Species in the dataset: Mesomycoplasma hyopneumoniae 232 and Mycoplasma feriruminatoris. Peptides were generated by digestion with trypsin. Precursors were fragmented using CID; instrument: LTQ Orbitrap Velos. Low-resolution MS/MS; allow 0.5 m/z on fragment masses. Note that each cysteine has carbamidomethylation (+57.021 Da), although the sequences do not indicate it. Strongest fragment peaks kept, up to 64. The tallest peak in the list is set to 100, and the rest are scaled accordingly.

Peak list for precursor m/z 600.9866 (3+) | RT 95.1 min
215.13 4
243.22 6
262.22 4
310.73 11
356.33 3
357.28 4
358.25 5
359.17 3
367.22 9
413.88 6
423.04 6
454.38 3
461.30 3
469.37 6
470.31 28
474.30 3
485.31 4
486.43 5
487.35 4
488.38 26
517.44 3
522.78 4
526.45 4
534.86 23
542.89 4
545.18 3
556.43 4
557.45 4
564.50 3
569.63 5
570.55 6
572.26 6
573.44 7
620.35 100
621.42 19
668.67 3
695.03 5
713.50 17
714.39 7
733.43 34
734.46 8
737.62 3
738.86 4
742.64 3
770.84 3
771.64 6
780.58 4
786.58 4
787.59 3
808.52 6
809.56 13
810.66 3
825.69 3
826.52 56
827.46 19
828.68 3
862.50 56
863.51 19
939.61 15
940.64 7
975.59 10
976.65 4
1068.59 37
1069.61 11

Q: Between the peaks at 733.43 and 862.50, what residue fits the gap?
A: The two peaks differ by 129.07; this matches glutamate (E), residue mass 129.04.

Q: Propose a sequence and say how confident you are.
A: IQINDELIELPNFDK (firm)

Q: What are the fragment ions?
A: 262.22 is y2 | 620.35 is y5 | 310.73 is y5++ | 733.43 is y6 | 367.22 is y6++ | 862.50 is y7 | 975.59 is y8 | 488.38 is y8++ | 780.58 is y13++ | 469.37 is b4 | 713.50 is b6 | 826.52 is b7 | 413.88 is b7++ | 939.61 is b8 | 470.31 is b8++ | 1068.59 is b9 | 534.86 is b9++ | 808.52 is b7-H2O | 621.42 is y5 iso1 | 714.39 is b6 iso1 | 734.46 is y6 iso1 | 827.46 is b7 iso1 | 863.51 is y7 iso1 | 940.64 is b8 iso1 | 976.65 is y8 iso1 | 1069.61 is b9 iso1

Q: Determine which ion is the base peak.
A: m/z 620.35 is labelled y5, which refers to the last 5 residues (PNFDK), charge 1+.

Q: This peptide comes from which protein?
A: ATP F0F1 synthase subunit alpha (FEF30_02985, A0ABD4SWP4, Mesomycoplasma hyopneumoniae), residues 58 to 72 (not unique: other genes encoding it, 1).